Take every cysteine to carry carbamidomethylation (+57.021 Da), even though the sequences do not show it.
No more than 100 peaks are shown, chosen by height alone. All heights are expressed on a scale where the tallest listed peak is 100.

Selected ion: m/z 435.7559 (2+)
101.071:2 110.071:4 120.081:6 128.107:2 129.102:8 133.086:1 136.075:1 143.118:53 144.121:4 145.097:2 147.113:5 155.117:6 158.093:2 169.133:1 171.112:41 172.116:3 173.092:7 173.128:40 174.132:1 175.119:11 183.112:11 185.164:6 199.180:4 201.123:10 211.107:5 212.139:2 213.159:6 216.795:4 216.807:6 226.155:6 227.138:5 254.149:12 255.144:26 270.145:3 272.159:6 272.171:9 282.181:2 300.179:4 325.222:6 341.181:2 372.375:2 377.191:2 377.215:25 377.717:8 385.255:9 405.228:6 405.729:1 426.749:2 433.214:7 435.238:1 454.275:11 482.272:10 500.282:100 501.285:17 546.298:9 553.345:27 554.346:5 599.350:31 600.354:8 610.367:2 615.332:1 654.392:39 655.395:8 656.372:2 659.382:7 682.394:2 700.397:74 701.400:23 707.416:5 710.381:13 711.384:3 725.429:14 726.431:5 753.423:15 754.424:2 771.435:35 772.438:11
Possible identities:
1) KPEVVGNK (high, 90%)
Modifications: none
Calculated mass: 869.4971 Da
Intensity explained: 5%
Cleavages seen: 3 of 7
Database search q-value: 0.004
From protein: Iron-sulfur cluster carrier protein (NAMH_0347, B9L812)
Position in protein: 150-157
Residues the ladder does not order: K1-V4, N7-K8
Assignments: 454.275 (b4) | 553.345 (b5) | 554.346 (b5 isotope) | 610.367 (b6)

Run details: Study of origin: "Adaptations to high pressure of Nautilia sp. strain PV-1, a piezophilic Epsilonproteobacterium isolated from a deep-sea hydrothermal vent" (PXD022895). organism=Nautilia sp. PV-1. The study examines how hydrostatic pressure affects protein expression in a piezophilic, thermophilic, chemolithoautotrophic deep-sea vent bacterium. Cells were grown in a high-pressure continuous culture at high pressure (20 MPa) and low pressure, and in low-pressure batch culture, and compared by label-free spectral-counting proteomics with two biological and two technical replicates. Recorded for this sample: strain: PV-1; material: cells; genome: NZ_CP026530. The enzyme used for digestion was trypsin. MS used: Q Exactive HF.